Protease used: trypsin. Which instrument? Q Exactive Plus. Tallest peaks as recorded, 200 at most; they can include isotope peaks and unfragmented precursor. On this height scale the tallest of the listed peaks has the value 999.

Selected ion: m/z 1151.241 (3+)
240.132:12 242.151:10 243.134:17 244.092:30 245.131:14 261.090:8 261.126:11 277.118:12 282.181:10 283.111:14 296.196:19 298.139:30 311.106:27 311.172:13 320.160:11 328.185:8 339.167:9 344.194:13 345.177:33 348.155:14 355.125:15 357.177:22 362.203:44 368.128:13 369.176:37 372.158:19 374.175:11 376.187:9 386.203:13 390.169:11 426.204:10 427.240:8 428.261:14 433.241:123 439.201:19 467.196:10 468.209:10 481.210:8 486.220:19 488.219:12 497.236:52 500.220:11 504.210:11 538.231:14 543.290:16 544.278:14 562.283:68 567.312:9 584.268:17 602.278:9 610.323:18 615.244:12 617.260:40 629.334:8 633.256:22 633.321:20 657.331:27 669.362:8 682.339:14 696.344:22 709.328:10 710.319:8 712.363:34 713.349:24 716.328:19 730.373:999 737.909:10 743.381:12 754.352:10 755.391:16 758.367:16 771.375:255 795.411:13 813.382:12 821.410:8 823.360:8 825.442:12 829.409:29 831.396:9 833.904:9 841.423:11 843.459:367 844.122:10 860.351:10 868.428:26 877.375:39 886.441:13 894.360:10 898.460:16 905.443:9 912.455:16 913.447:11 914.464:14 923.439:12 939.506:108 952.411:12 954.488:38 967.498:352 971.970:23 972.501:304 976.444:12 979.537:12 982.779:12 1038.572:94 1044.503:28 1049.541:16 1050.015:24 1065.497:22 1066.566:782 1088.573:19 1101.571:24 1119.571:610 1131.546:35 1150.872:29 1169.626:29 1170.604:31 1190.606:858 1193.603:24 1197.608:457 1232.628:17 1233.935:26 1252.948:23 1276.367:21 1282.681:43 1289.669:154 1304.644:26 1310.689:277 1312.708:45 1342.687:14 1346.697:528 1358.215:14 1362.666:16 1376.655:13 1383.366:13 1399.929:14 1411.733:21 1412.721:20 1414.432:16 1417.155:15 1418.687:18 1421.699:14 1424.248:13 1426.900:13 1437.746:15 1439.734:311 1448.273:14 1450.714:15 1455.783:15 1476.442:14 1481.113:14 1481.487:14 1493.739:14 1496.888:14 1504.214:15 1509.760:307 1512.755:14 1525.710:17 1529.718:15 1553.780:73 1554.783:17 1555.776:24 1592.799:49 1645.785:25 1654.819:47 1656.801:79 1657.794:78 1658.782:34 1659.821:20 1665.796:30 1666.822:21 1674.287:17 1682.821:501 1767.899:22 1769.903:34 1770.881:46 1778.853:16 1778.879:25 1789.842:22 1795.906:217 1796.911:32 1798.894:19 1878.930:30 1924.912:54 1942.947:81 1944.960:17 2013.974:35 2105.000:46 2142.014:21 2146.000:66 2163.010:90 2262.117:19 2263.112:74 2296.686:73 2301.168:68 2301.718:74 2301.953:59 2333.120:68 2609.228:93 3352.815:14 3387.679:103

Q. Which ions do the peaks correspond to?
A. 730.373 = y7 | 1190.606 = y11 | 1066.566 = b10 | 1119.571 = y10 | 1346.697 = y13 | 1682.821 = b15 | 1197.608 = b11 | 843.459 = y8 | 967.498 = b9 | 1439.734 = b13 | 1509.760 = y14 | 972.501 = y9 | 1310.689 = b12 | 771.375 = b7 | 1795.906 = b16 | 1289.669 = y12 | 433.241 = y4 | 939.506 = a9 | 1038.572 = a10 | 2609.228 = b23 | 2163.010 = b19 | 1942.947 = b17 | 1656.801 = y15 | 1657.794 = y15 isotope | 1553.780 = b14 | 562.283 = y5 | 2333.120 = b21 | 2146.000 = b19-NH3 | 1924.912 = b17-H2O | 497.236 = int. PAEAQ | 1592.799 = y15-CH4SO | 1654.819 = a15 | 362.203 = y3 | 954.488 = y9-H2O | 369.176 = int. PAEA | 1131.546 = b20²⁺ | 712.363 = y7-H2O | 345.177 = y3-NH3 | 1796.911 = b16 isotope | 298.139 = int. PAE | 1878.930 = b17-CH4SO | 244.092 = int. EN | 1665.796 = b15-NH3 | 1044.503 = b18-H2O²⁺ | 311.106 = int. M[+15.9949]Y | 657.331 = b6 | 868.428 = b8 | 1778.879 = b16-NH3 | 1555.776 = b14 2nd isotope | 713.349 = y7-NH3 | 971.970 = b17²⁺ | 1767.899 = a16 | 357.177 = y7-NH3²⁺ | 1411.733 = a13 | 2142.014 = y19 | 633.321 = y6 | 296.196 = int. PVV | 372.158 = int. ELM[+15.9949]-H2O | 486.220 = int. LENE | 584.268 = int. PAEAQS | 243.134 = int. LE | 1554.783 = b14 isotope | 898.460 = b16²⁺ | 755.391 = y14²⁺ | 1049.541 = b10-NH3 | 543.290 = b5 | 1504.214 = y27-NH3²⁺ | 283.111 = int. M[+15.9949]Y-CO | 245.131 = int. ML | 544.278 = y5-H2O | 428.261 = b4 | 348.155 = int. AFE | 368.128 = int. M[+15.9949]YG | 311.172 = int. NPV | 344.194 = y3-H2O | 825.442 = y8-H2O | 743.381 = a7 | 277.118 = int. FE | 488.219 = int. MLEN | 261.126 = int. LM[+15.9949] | 504.210 = int. NELM[+15.9949] | 374.175 = int. MLE | 390.169 = int. ELM[+15.9949] | 320.160 = b6-H2O²⁺ | 500.220 = int. RDNN | 282.181 = int. LPA | 754.352 = b7-NH3 | 426.204 = b8-NH3²⁺ | 467.196 = int. M[+15.9949]YGV | 629.334 = a6 | 481.210 = int. LM[+15.9949]YG | 427.240 = int. PVVM | 669.362 = int. PVVMLE

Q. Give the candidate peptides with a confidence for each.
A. SAIRDNNPVVMLENELM[+15.9949]YGVAFELPAEAQSK [almost certain, 99%]

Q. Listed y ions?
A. y3, y4, y5, y6, y7, y8, y9, y10, y11, y12, y13, y14, y15 and y19.

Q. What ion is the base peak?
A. m/z 730.373 is labelled y7, which refers to the last 7 residues (PAEAQSK), charge 1+.

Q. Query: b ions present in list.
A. b4, b5, b6, b7, b8, b9, b10, b11, b12, b13, b14, b15, b16, b17, b19, b20, b21 and b23.

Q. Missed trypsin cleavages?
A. 1, after R4.